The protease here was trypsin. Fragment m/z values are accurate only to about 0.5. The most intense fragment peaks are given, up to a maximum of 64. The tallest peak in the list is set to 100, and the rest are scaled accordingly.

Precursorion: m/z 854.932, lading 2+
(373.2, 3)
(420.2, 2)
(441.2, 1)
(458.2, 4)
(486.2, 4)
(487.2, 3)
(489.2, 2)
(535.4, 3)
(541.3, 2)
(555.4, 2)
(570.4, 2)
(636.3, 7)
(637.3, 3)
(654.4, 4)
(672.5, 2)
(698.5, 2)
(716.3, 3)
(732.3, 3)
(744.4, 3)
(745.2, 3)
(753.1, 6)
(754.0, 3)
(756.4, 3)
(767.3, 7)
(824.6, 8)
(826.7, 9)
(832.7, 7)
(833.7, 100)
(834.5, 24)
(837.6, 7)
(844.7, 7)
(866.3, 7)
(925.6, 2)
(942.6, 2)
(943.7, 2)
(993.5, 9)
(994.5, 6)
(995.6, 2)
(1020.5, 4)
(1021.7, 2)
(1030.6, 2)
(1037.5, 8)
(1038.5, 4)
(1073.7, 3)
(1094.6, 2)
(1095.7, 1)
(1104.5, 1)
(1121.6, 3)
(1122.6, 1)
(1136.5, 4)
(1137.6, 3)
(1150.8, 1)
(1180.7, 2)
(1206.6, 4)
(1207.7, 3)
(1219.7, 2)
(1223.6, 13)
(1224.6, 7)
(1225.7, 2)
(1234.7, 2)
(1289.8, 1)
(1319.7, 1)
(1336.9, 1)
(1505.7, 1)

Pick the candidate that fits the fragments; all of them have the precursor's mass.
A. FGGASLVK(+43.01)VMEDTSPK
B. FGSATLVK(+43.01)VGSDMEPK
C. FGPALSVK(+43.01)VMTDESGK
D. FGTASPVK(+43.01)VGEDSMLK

Selected: C, FGPALSVK(+43.01)VMTDESGK. Count the b and y ions that match: 3 for A, 3 for B, 17 for C and 1 for D.

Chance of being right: 90%
Assignments:
420.2	y4+
535.4	y5+
636.3	y6+
767.3	y7+
866.3	y8+
1037.5	y9+
1136.5	y10+
1223.6	y11+
753.1	y14++
373.2	b4+
486.2	b5+
672.5	b7+
942.6	b9+
1505.7	b14+
1020.5	y9-NH3+
1206.6	y11-NH3+
555.4	b6-H2O+
654.4	b7-H2O+
458.2	a5+
637.3	y6+ isotope
943.7	b9+ isotope
1021.7	y9-NH3+ isotope
1038.5	y9+ isotope
1137.6	y10+ isotope
1207.7	y11-NH3+ isotope
1224.6	y11+ isotope